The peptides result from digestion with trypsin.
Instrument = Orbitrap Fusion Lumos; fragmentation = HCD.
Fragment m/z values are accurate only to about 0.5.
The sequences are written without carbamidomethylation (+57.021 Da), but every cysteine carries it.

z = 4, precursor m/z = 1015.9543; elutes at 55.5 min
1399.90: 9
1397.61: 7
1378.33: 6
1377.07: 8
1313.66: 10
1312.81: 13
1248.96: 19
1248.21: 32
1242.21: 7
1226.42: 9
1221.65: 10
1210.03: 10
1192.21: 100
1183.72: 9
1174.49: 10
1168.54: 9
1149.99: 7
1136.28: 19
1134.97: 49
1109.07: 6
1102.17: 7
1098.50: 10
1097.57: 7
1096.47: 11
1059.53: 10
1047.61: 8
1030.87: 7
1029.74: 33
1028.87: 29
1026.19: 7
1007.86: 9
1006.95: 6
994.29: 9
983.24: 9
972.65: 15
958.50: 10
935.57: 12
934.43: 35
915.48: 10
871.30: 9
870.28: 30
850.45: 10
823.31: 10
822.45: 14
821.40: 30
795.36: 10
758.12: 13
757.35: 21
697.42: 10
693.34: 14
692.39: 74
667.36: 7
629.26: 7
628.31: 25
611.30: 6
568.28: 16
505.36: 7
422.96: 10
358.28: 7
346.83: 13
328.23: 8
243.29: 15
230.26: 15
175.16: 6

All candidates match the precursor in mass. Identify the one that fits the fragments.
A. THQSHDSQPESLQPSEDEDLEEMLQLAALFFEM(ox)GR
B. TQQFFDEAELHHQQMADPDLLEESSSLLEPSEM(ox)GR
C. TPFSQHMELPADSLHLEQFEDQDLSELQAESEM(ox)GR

Candidate B.

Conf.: firm, 99%
Matched peaks: 175.16 (y1 +R), 692.39 (y6), 346.83 (y6++), 821.40 (y7 +E), 934.43 (y8 +L), 1047.61 (y9 +L), 1221.65 (y11 +SS), 611.30 (y11++), 230.26 (b2 +TQ), 358.28 (b3 +Q), 505.36 (b4 +F), 1028.87 (b17++), 1134.97 (b19++ +PD), 757.35 (b19+++), 1248.21 (b21++ +LL), 1312.81 (b22++ +E), 1377.07 (b23++ +E), 1096.47 (b9 or y20++), 693.34 (y6 iso1), 822.45 (y7 iso1), 935.57 (y8 iso1)